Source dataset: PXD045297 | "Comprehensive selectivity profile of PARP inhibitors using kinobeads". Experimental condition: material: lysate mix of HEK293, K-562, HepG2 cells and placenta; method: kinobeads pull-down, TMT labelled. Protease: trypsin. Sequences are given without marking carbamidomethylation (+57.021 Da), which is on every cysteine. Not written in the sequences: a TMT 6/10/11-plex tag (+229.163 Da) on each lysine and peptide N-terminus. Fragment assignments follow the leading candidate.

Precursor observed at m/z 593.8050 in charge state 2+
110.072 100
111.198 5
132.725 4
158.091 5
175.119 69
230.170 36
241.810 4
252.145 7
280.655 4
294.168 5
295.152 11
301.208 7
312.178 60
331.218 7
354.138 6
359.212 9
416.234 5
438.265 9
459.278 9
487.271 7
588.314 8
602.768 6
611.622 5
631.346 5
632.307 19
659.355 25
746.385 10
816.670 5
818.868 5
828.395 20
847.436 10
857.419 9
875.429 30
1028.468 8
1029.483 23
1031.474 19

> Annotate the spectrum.
* 110.072 = H immonium
* 158.091 = y1-17
* 175.119 = y1
* 230.170 = tag ion
* 294.168 = y2-18
* 295.152 = y2-17
* 312.178 = y2
* 331.218 = a1
* 354.138 = internal SEH
* 359.212 = b1
* 416.234 = b2
* 459.278 = a3
* 487.271 = b3
* 588.314 = b4
* 659.355 = b5
* 746.385 = b6
* 828.395 = y8
* 847.436 = a7
* 857.419 = b7-18
* 875.429 = b7

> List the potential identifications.
EGATASEHR - confident, 99%

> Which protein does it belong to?
Vascular endothelial growth factor receptor 3 (FLT4, P35916), residues 883 to 891.

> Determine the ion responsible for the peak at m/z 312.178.
m/z 312.178, ion y2, the last 2 residues (HR), charge 1+.

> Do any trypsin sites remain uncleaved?
None were missed.

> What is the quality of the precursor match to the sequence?
The calculated m/z is 593.8043, so the error is +1.1 ppm.